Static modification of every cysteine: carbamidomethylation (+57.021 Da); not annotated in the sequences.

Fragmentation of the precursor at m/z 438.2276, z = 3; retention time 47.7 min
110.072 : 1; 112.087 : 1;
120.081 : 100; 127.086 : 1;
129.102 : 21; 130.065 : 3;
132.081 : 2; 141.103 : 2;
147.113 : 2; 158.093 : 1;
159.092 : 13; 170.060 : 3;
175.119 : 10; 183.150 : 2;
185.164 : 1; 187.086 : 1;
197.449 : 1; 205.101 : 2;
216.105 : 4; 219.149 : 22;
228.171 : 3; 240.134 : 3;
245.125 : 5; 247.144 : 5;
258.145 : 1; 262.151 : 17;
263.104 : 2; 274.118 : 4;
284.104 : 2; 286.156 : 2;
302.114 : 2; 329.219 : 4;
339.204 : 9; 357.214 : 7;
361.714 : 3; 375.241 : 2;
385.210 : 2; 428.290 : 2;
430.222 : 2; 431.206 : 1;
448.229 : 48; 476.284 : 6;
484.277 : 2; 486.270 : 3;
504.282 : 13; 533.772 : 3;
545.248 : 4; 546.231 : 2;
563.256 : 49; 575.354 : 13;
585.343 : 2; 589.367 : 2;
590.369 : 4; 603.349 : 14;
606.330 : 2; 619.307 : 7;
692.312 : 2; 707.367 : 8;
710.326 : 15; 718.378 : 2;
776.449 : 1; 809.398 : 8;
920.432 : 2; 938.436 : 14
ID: FVKEVFDWSR 0.99
Modifications: none; Calculated mass: 1311.6612 Da; Precursor error: -0.2 ppm; Intensity explained: 83%; Bond coverage: 8 of 9; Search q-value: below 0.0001; From protein: DUF410 domain protein (SMACR_07550, A0A8S8ZUD2); Protein positions: 114-123; Taxon: Sordaria macrospora
Peak assignments:
110.072 : 1 <?>; 112.087 : 1 <immonium R-NH3>;
120.081 : 100 <immonium F>; 127.086 : 1 <?>;
129.102 : 21 <?>; 130.065 : 3 <?>;
132.081 : 2 <?>; 141.103 : 2 <?>;
147.113 : 2 <?>; 158.093 : 1 <y1-NH3>;
159.092 : 13 <immonium W>; 170.060 : 3 <?>;
175.119 : 10 <y1>; 183.150 : 2 <?>;
185.164 : 1 <?>; 187.086 : 1 <?>;
197.449 : 1 <?>; 205.101 : 2 <?>;
216.105 : 4 <y3-NH3²⁺>; 219.149 : 22 <a2>;
228.171 : 3 <int VK>; 240.134 : 3 <int KE-H2O>;
245.125 : 5 <y2-NH3>; 247.144 : 5 <b2>;
258.145 : 1 <int KE>; 262.151 : 17 <y2>;
263.104 : 2 <int FD>; 274.118 : 4 <int WS>;
284.104 : 2 <?>; 286.156 : 2 <?>;
302.114 : 2 <int DW>; 329.219 : 4 <?>;
339.204 : 9 <int VKE-H2O>; 357.214 : 7 <int VKE>;
361.714 : 3 <?>; 375.241 : 2 <b3>;
385.210 : 2 <?>; 428.290 : 2 <?>;
430.222 : 2 <y3-H2O>; 431.206 : 1 <y3-NH3>;
448.229 : 48 <y3>; 476.284 : 6 <a4>;
484.277 : 2 <?>; 486.270 : 3 <b4-H2O>;
504.282 : 13 <b4>; 533.772 : 3 <y8²⁺>;
545.248 : 4 <y4-H2O>; 546.231 : 2 <y4-NH3>;
563.256 : 49 <y4>; 575.354 : 13 <a5>;
585.343 : 2 <b5-H2O>; 589.367 : 2 <?>;
590.369 : 4 <?>; 603.349 : 14 <b5>;
606.330 : 2 <?>; 619.307 : 7 <?>;
692.312 : 2 <y5-H2O>; 707.367 : 8 <?>;
710.326 : 15 <y5>; 718.378 : 2 <?>;
776.449 : 1 <?>; 809.398 : 8 <y6>;
920.432 : 2 <y7-H2O>; 938.436 : 14 <y7>

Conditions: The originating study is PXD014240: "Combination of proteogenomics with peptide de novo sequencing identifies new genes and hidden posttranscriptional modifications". organism=Sordaria macrospora. Conditions of this sample: strain: R19027 (wild type); genotype: wild type; genome: PRJNA391581; material: mycelium; time: 7 days; medium: BMM liquid medium; method: trypsin digestion, pH 8. Protease for the digest: trypsin.